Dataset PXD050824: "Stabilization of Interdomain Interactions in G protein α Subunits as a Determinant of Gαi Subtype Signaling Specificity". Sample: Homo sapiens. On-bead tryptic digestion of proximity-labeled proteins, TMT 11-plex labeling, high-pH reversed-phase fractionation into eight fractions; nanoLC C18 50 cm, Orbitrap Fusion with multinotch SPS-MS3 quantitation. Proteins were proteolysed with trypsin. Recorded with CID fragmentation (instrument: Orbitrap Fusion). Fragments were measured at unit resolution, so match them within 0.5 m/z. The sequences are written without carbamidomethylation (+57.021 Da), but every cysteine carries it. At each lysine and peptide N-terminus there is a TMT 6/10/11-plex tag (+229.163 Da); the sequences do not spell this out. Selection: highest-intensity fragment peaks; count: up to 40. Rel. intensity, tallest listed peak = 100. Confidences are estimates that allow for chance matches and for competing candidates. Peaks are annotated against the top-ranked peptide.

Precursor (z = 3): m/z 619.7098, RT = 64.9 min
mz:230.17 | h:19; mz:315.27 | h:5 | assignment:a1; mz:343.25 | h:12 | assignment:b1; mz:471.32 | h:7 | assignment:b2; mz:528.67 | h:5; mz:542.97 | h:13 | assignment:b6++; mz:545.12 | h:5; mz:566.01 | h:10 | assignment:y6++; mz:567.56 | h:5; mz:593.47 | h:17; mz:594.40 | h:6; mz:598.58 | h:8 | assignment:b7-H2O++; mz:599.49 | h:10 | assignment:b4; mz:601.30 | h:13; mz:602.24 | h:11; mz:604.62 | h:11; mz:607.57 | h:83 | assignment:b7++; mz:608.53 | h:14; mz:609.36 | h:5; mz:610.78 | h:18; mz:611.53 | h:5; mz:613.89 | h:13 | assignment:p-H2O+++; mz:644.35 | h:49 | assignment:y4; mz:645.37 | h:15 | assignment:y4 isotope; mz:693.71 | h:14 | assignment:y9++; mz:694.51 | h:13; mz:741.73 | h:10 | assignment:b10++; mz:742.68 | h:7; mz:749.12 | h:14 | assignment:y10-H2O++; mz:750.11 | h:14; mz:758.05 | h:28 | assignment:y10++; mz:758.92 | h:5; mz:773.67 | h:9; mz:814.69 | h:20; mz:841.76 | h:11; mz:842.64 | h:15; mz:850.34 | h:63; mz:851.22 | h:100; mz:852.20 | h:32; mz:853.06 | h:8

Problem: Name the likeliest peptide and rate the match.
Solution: IQGAQKEPGNK
ID confidence: high
Could also be: none close